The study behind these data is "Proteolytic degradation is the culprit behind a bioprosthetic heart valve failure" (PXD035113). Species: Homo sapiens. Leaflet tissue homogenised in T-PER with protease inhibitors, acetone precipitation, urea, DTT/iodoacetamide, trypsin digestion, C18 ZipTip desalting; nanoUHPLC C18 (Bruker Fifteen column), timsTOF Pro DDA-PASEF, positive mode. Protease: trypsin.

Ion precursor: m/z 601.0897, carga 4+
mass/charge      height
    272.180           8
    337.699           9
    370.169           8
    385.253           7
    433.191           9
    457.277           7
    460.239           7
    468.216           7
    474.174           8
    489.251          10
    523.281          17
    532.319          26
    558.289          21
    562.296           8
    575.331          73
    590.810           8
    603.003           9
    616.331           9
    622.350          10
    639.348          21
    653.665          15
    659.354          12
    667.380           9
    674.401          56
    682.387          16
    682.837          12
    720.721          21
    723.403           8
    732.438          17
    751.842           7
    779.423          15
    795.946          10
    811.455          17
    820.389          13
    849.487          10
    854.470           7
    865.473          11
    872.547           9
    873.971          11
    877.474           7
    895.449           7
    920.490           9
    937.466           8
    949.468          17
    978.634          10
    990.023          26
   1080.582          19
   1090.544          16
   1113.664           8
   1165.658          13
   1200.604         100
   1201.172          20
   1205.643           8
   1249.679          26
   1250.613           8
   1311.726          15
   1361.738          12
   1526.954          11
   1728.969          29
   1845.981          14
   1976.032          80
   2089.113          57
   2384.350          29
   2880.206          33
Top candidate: KIALETERPPQVEVHVWTIR 0.90
Mods: none
Calculated mass: 2400.3278 Da
Precursor mass error: +0.8 ppm
Backbone bonds with an ion: 8 of 19
Taxon: Homo sapiens
Fragment matches: {"y5++": 337.699, "y4": 575.331, "y15+++": 616.331, "y16+++": 659.354, "y5": 674.401, "y11++": 682.387, "y18+++": 720.721, "b14++": 795.946, "y6": 811.455, "y18++": 1080.582, "precursor++": 1201.172, "y10-NH3": 1249.679, "y16": 1976.032, "y17": 2089.113}